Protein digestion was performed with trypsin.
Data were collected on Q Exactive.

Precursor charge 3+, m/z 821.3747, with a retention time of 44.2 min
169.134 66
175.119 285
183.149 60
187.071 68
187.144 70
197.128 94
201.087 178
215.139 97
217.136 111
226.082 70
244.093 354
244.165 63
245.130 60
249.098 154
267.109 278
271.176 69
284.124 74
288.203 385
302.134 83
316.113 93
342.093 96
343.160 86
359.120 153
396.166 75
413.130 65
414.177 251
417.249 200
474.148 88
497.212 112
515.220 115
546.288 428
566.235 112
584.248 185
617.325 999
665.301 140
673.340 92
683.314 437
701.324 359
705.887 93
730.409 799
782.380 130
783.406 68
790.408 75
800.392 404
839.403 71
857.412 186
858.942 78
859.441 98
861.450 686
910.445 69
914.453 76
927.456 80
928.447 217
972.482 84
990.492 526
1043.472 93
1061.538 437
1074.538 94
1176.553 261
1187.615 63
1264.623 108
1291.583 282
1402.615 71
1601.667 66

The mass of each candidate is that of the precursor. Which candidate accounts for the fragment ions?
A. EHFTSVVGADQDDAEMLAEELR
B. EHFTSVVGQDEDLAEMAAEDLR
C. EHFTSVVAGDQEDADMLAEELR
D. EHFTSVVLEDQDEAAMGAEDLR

EHFTSVVGADQDDAEMLAEELR (A). Counting the matched b and y ions gives 20 for A, 8 for B, 16 for C and 7 for D.

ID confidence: very high
Fragment matches: [(175.119, "y1"), (187.071, "internal-AD"), (201.087, "internal-AE"), (217.136, "internal-ML-CO"), (244.093, "internal-DQ"), (245.130, "internal-ML"), (249.098, "b2-H2O"), (267.109, "b2"), (271.176, "y2-NH3"), (288.203, "y2"), (316.113, "internal-DAE"), (343.160, "internal-VGAD"), (359.120, "internal-DQD"), (396.166, "b3-H2O"), (414.177, "b3"), (417.249, "y3"), (474.148, "internal-DQDD"), (497.212, "b4-H2O"), (515.220, "b4"), (546.288, "y4"), (584.248, "b5-H2O"), (617.325, "y5"), (683.314, "b6-H2O"), (701.324, "b6"), (730.409, "y6"), (782.380, "b7-H2O"), (800.392, "b7"), (839.403, "b8-H2O"), (857.412, "b8"), (861.450, "y7"), (910.445, "b9-H2O"), (928.447, "b9"), (972.482, "y8-H2O"), (990.492, "y8"), (1043.472, "b10"), (1061.538, "y9"), (1176.553, "y10"), (1291.583, "y11"), (1402.615, "y12-NH3"), (1601.667, "b15")]